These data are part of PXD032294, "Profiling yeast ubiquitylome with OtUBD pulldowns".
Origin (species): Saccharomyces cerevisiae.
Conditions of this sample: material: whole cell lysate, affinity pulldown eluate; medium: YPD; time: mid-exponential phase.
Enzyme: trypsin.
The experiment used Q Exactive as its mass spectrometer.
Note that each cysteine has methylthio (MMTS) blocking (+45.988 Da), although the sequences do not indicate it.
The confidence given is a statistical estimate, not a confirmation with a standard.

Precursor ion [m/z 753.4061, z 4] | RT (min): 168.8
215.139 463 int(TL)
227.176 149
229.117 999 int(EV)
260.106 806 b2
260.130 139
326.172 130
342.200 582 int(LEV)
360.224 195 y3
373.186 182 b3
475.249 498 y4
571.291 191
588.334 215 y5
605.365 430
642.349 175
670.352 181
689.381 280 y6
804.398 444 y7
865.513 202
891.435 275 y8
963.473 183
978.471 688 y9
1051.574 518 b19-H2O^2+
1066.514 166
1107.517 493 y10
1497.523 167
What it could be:
1. MQIFVKTLTGKTITLEVESSDTIDNVK	90%
Modifications: none | Share of listed intensity explained: 76% | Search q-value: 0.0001 | Precursor neutral mass: 3009.595 Da | Stretches of unproven order: M1-Q2, F4-V17, N25-K27